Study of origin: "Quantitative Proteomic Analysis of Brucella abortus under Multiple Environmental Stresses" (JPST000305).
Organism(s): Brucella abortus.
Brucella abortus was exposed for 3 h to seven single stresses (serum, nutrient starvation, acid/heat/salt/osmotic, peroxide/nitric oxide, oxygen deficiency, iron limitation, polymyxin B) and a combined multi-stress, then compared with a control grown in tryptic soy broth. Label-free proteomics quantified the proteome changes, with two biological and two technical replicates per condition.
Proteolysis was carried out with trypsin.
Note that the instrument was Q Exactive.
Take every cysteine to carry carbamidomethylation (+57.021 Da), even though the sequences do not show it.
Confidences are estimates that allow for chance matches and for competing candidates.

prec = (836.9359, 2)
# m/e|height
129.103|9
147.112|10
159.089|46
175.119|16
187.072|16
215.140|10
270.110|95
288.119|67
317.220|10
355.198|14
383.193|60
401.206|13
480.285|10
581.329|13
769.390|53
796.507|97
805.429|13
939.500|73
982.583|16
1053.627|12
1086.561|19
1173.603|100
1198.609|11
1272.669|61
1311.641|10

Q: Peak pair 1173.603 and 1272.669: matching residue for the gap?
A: The gap amounts to 99.066; the matching residue is valine (V) at residue mass 99.068.

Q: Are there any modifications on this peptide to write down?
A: No modification to report.

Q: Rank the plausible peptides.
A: DATIVSFGIGMTYAVK
Assignment confidence: almost certain
Close rivals: none found

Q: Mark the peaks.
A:
y1: 147.11
y3: 317.22
y4: 480.29
y5: 581.33
y7: 769.39
y9: 939.50
y10: 1086.56
y11: 1173.60
y12: 1272.67
b2: 187.07
b3: 288.12
b4: 401.21
y1-H2O: 129.10
b3-H2O: 270.11
b4-H2O: 383.19
internal TI: 215.14

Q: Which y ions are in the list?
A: y1, y3, y4, y5, y7, y9, y10, y11 and y12.